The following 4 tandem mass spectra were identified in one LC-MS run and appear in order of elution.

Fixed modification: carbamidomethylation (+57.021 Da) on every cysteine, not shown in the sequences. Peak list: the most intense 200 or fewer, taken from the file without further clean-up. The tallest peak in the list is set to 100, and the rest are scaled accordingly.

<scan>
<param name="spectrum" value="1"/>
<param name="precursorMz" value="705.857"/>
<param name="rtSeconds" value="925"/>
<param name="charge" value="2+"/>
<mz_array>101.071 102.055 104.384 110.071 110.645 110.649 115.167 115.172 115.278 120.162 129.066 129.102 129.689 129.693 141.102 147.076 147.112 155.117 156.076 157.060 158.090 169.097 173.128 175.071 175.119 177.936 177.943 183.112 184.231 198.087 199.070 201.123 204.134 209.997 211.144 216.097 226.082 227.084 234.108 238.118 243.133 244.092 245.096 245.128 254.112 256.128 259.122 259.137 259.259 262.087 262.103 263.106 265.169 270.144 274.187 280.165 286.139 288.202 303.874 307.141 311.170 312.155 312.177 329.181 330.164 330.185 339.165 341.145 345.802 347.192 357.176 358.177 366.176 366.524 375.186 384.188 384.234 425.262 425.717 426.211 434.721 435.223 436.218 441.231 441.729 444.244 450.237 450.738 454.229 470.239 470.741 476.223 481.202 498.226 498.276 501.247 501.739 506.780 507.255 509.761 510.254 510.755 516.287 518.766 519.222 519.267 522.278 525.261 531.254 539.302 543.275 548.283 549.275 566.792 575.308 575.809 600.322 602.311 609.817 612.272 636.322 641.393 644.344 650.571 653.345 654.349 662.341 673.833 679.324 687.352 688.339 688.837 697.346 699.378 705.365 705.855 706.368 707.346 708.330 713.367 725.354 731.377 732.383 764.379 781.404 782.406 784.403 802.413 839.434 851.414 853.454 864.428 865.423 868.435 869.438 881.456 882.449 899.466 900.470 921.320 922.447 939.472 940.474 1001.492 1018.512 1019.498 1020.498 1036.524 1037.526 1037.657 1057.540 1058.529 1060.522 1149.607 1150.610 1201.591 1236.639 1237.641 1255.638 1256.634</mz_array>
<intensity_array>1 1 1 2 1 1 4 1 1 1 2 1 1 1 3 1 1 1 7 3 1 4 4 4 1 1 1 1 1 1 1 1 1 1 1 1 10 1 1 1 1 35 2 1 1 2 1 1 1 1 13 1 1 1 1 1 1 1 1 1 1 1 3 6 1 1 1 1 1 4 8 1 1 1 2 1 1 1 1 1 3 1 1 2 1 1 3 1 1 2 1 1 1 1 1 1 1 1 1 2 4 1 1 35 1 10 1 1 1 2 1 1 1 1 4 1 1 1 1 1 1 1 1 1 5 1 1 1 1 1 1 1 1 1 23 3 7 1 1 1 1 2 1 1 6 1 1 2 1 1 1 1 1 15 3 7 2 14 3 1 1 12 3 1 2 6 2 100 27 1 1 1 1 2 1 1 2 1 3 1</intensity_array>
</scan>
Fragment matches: 156.076 = y(1) | 312.177 = y(2) | 425.262 = y(3) | 539.302 = y(4) | 653.345 = y(5) | 781.404 = y(6) | 868.435 = y(7) | 434.721 = y(7)++ | 939.472 = y(8) | 470.239 = y(8)++ | 1036.524 = y(9) | 518.766 = y(9)++ | 1149.607 = y(10) | 575.308 = y(10)++ | 1236.639 = y(11) | 662.341 = y(12)++ | 175.071 = b(2) | 262.103 = b(3) | 375.186 = b(4) | 543.275 = b(6) | 1255.638 = b(12) | 522.278 = y(4)-NH3 | 636.322 = y(5)-NH3 | 764.379 = y(6)-NH3 | 851.414 = y(7)-NH3 | 425.717 = y(7)-H2O++ | 426.211 = y(7)-NH3++ | 922.447 = y(8)-NH3 | 1018.512 = y(9)-H2O | 1019.498 = y(9)-NH3 | 509.761 = y(9)-H2O++ | 510.254 = y(9)-NH3++ | 566.792 = y(10)-NH3++ | 609.817 = y(11)-H2O++ | 157.060 = b(2)-H2O | 244.092 = b(3)-H2O | 357.176 = b(4)-H2O | 454.229 = b(5)-H2O | 525.261 = b(6)-H2O | 147.076 = a(2) | 234.108 = a(3) | 347.192 = a(4) | 697.346 = precursor-NH3++ | 705.855 = precursor++ | 141.102 = int(PA-CO) | 169.097 = int(PA) | 173.128 = int(SL-CO) | 183.112 = int(SL-H2O) | 198.087 = int(SQ-H2O) | 201.123 = int(SL) | 211.144 = int(LP) | 216.097 = int(SQ) | 238.118 = int(PAS-H2O) | 256.128 = int(PAS) | 384.188 = int(PASQ) | 384.234 = int(NLR) | 498.226 = int(PASQN) | 498.276 = int(NNLR) | 612.272 = int(PASQNN) | 101.071 = immonium Q | 110.071 = immonium H | 245.096 = b(3)-H2O M+1 | 263.106 = b(3) M+1 | 358.177 = b(4)-H2O M+1 | 435.223 = y(7)++ M+1 | 470.741 = y(8)++ M+1 | 510.755 = y(9)-NH3++ M+1 | 519.267 = y(9)++ M+1 | 575.809 = y(10)++ M+1 | 654.349 = y(5) M+1 | 782.406 = y(6) M+1 | 869.438 = y(7) M+1 | 940.474 = y(8) M+1 | 1020.498 = y(9)-NH3 M+1 | 1037.526 = y(9) M+1 | 1150.610 = y(10) M+1 | 1237.641 = y(11) M+1 | 1256.634 = b(12) M+1
Candidates:
  SSSLPASQNNLRH, probability 0.99
Modified residues: none
Theoretical neutral mass: 1409.7011 Da
Organism: Homo sapiens
Order not shown by the fragments: none

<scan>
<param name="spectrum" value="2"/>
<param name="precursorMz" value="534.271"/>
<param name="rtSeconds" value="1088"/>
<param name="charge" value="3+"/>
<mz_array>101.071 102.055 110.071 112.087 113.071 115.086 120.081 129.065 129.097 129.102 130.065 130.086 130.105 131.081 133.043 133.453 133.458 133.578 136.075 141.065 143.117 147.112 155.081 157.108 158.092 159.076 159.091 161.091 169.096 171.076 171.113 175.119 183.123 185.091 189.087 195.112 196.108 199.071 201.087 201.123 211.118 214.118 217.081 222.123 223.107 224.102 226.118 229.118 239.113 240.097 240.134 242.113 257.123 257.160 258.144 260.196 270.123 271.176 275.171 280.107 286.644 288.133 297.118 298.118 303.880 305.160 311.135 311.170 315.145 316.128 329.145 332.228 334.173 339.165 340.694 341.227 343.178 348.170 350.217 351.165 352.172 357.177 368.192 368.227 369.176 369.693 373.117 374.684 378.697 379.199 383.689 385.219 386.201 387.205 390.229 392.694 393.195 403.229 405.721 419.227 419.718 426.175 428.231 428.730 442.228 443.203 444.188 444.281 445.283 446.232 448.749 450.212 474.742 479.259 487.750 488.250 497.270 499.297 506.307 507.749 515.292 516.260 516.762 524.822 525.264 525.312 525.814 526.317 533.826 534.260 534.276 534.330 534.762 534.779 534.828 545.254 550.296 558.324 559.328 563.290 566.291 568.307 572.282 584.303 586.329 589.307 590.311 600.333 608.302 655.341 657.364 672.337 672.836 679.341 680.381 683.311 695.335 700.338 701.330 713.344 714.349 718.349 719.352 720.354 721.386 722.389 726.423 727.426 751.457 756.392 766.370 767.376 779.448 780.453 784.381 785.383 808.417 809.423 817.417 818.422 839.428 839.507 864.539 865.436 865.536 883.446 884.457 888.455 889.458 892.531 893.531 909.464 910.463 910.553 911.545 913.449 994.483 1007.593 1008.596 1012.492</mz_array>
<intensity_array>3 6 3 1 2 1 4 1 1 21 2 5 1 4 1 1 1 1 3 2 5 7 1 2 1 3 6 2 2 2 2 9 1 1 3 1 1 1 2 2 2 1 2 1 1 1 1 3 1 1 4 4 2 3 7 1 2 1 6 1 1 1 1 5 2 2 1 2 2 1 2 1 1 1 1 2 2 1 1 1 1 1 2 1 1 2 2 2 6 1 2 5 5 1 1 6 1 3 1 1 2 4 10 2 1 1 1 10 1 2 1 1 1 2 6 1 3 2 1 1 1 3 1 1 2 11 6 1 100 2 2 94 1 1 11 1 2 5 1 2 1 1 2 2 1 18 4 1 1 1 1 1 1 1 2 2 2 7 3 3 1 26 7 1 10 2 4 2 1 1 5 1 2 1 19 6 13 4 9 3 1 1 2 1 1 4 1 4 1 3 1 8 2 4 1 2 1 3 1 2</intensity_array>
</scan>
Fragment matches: 147.112 = y(1) | 275.171 = y(2) | 403.229 = y(3) | 589.307 = y(4) | 718.349 = y(5) | 817.417 = y(6) | 888.455 = y(7) | 240.134 = b(2) | 368.227 = b(3) | 497.270 = b(4) | 584.303 = b(5) | 713.344 = b(6) | 357.177 = b(6)++ | 784.381 = b(7) | 392.694 = b(7)++ | 883.446 = b(8) | 442.228 = b(8)++ | 1012.492 = b(9) | 129.102 = y(1)-H2O | 130.086 = y(1)-NH3 | 257.160 = y(2)-H2O | 258.144 = y(2)-NH3 | 385.219 = y(3)-H2O | 386.201 = y(3)-NH3 | 572.282 = y(4)-NH3 | 286.644 = y(4)-NH3++ | 700.338 = y(5)-H2O | 701.330 = y(5)-NH3 | 351.165 = y(5)-NH3++ | 672.337 = y(11)-H2O++ | 222.123 = b(2)-H2O | 223.107 = b(2)-NH3 | 350.217 = b(3)-H2O | 479.259 = b(4)-H2O | 566.291 = b(5)-H2O | 695.335 = b(6)-H2O | 348.170 = b(6)-H2O++ | 766.370 = b(7)-H2O | 383.689 = b(7)-H2O++ | 865.436 = b(8)-H2O | 994.483 = b(9)-H2O | 756.392 = a(7) | 426.175 = int(EWQ-H2O) | 443.203 = int(WQQ) | 444.188 = int(EWQ) | 101.071 = immonium Q | 102.055 = immonium E | 159.091 = immonium W | 130.105 = y(1)-H2O M+1 | 387.205 = y(3)-NH3 M+1 | 393.195 = b(7)++ M+1 | 590.311 = y(4) M+1 | 714.349 = b(6) M+1 | 719.352 = y(5) M+1 | 720.354 = y(5) M+2 | 767.376 = b(7)-H2O M+1 | 785.383 = b(7) M+1 | 818.422 = y(6) M+1 | 884.457 = b(8) M+1 | 889.458 = y(7) M+1
Candidates:
  [-17.0265]-QKKESEAVEWQQK, probability 0.99
Modified residues: cyclisation to pyroglutamate on the N-terminus
Theoretical neutral mass: 1599.7893 Da
Organism: Homo sapiens
Order not shown by the fragments: Q1-K2
Probable co-eluting peptide: RAIPNQVIR, charge 2, m/z 533.83; its peaks: 175.119 = y(1) | 341.227 = b(3) | 680.381 = b(6) | 726.423 = y(6) | 779.448 = b(7) | 839.507 = y(7) | 892.531 = b(8)

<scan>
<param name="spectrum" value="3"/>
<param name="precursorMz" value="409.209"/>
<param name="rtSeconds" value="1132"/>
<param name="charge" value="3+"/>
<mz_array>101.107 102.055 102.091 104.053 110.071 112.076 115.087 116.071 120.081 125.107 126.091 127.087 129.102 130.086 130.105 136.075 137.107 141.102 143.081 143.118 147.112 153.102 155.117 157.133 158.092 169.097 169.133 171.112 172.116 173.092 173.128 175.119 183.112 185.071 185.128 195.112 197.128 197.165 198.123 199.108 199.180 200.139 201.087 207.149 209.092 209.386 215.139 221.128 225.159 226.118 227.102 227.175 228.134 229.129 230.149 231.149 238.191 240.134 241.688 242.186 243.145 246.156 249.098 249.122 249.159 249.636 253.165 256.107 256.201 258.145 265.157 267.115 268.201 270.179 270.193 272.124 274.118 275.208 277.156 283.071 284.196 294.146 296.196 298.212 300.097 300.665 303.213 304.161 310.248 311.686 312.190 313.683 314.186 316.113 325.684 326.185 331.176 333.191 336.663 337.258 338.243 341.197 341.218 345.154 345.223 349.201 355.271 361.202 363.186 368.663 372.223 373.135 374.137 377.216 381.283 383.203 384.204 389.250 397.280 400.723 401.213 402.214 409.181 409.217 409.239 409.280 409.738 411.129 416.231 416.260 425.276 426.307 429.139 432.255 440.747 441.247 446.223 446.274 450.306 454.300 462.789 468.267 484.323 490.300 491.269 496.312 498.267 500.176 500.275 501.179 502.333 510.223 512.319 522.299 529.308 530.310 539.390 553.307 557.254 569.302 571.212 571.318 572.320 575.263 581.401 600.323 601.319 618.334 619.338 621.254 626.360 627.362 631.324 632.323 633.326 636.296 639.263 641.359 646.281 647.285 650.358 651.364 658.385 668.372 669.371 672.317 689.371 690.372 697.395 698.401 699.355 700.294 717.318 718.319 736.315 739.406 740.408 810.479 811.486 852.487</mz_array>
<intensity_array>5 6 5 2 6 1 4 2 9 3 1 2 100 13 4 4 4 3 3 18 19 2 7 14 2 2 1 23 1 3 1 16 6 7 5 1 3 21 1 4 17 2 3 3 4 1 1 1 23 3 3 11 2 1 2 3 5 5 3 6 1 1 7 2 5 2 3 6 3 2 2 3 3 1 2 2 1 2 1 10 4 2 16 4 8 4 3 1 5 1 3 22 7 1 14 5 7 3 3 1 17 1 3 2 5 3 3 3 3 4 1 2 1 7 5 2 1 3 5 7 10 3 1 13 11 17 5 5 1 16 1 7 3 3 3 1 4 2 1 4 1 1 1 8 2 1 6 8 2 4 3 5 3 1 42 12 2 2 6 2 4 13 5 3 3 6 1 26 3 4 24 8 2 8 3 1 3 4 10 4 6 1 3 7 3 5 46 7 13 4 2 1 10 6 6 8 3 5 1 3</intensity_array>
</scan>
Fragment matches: 147.112 = y(1) | 363.186 = y(3) | 510.223 = y(4) | 639.263 = y(5) | 736.315 = y(6) | 368.663 = y(6)++ | 230.149 = b(2) | 377.216 = b(3) | 490.300 = b(4) | 129.102 = y(1)-H2O | 130.086 = y(1)-NH3 | 258.145 = y(2)-H2O | 173.092 = y(3)-H2O++ | 446.223 = y(4)-CH4SO | 575.263 = y(5)-CH4SO | 621.254 = y(5)-H2O | 672.317 = y(6)-CH4SO | 336.663 = y(6)-CH4SO++ | 101.107 = a(1) | 102.055 = immonium E | 104.053 = immonium M | 120.081 = immonium F | 130.105 = y(1)-H2O M+1
Candidates:
  KTFLPEM[+15.9949]SEK, probability 0.90
Modified residues: oxidation on M7
Theoretical neutral mass: 1224.6060 Da
Organism: Homo sapiens
Order not shown by the fragments: K1-T2, S8-E9

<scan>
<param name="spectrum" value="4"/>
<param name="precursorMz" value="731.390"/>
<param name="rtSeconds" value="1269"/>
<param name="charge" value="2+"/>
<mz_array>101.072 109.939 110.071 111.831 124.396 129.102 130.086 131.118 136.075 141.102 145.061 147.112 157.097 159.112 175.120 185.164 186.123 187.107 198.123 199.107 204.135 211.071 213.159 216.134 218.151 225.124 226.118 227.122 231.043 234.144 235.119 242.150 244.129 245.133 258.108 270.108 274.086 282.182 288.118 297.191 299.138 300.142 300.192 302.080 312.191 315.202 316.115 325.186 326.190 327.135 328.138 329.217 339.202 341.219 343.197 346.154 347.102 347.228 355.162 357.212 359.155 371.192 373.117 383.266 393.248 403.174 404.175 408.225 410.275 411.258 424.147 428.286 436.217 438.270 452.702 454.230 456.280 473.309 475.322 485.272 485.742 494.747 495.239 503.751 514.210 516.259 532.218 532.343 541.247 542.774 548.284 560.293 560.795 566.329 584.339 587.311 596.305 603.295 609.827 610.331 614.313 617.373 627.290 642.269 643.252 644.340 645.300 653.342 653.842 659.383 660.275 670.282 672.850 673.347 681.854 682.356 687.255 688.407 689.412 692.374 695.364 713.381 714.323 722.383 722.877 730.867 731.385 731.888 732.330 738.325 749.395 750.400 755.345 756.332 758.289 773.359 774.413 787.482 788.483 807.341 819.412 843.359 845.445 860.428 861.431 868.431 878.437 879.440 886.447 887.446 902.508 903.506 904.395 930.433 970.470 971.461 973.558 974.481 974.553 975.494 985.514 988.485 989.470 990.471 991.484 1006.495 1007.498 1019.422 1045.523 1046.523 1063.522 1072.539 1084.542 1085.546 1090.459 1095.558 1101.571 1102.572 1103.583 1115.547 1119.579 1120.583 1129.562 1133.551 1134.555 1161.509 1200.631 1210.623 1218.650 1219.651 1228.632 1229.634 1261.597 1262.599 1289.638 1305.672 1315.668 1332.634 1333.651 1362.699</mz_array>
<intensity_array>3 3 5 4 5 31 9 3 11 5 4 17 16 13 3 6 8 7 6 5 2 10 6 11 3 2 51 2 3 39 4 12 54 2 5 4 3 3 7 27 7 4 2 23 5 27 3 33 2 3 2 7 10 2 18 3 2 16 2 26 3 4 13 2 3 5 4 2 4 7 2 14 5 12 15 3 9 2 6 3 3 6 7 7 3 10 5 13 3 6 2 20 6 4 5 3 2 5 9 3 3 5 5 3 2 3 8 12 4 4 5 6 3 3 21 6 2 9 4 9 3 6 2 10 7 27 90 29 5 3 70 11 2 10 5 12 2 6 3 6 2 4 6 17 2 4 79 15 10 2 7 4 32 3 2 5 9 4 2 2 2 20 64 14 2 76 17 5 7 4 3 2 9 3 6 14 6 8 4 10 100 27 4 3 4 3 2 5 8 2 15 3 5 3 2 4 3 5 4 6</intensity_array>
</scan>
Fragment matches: 147.112 = y(1) | 234.144 = y(2) | 347.228 = y(3) | 475.322 = y(4) | 532.343 = y(5) | 692.374 = y(6) | 749.395 = y(7) | 878.437 = y(8) | 1006.495 = y(9) | 503.751 = y(9)++ | 1119.579 = y(10) | 560.293 = y(10)++ | 1218.650 = y(11) | 609.827 = y(11)++ | 1305.672 = y(12) | 653.342 = y(12)++ | 1362.699 = y(13) | 681.854 = y(13)++ | 157.097 = b(2) | 244.129 = b(3) | 343.197 = b(4) | 456.280 = b(5) | 584.339 = b(6) | 713.381 = b(7) | 930.433 = b(9) | 1115.547 = b(11) | 1228.632 = b(12) | 1315.668 = b(13) | 130.086 = y(1)-NH3 | 329.217 = y(3)-H2O | 860.428 = y(8)-H2O | 988.485 = y(9)-H2O | 989.470 = y(9)-NH3 | 494.747 = y(9)-H2O++ | 495.239 = y(9)-NH3++ | 1101.571 = y(10)-H2O | 1200.631 = y(11)-H2O | 644.340 = y(12)-H2O++ | 672.850 = y(13)-H2O++ | 226.118 = b(3)-H2O | 325.186 = b(4)-H2O | 438.270 = b(5)-H2O | 566.329 = b(6)-H2O | 695.364 = b(7)-H2O | 1210.623 = b(12)-H2O | 129.102 = a(2) | 216.134 = a(3) | 315.202 = a(4) | 428.286 = a(5) | 722.383 = precursor-H2O++ | 731.385 = precursor++ | 145.061 = int(GS) | 159.112 = int(SV-CO) | 185.164 = int(VL-CO) | 186.123 = int(GK) | 187.107 = int(SV) | 213.159 = int(VL) | 242.150 = int(LQ) | 258.108 = int(QE) | 282.182 = int(SVL-H2O) | 300.192 = int(SVL) | 341.219 = int(VLQ) | 346.154 = int(CGK) | 347.102 = int(EGC) | 357.212 = int(GSVL) | 371.192 = int(LQE) | 403.174 = int(GCGK) | 101.072 = immonium Q | 227.122 = b(3)-H2O M+1 | 245.133 = b(3) M+1 | 326.190 = b(4)-H2O M+1 | 560.795 = y(10)++ M+1 | 610.331 = y(11)++ M+1 | 653.842 = y(12)++ M+1 | 673.347 = y(13)-H2O++ M+1 | 682.356 = y(13)++ M+1 | 731.888 = precursor++ M+1 | 750.400 = y(7) M+1 | 861.431 = y(8)-H2O M+1 | 879.440 = y(8) M+1 | 990.471 = y(9)-NH3 M+1 | 1007.498 = y(9) M+1 | 1102.572 = y(10)-H2O M+1 | 1103.583 = y(10)-H2O M+2 | 1120.583 = y(10) M+1 | 1219.651 = y(11) M+1 | 1229.634 = b(12) M+1
Candidates:
  VGSVLQEGCGKISK, probability 0.99
Modified residues: only the fixed ones
Theoretical neutral mass: 1460.7657 Da
Organism: Homo sapiens
Order not shown by the fragments: none

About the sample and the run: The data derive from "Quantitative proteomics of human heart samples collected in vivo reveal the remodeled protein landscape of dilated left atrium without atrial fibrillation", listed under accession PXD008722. Origin (species): Homo sapiens. Proteolysis was carried out with trypsin. How were the spectra acquired? On Q Exactive, using HCD.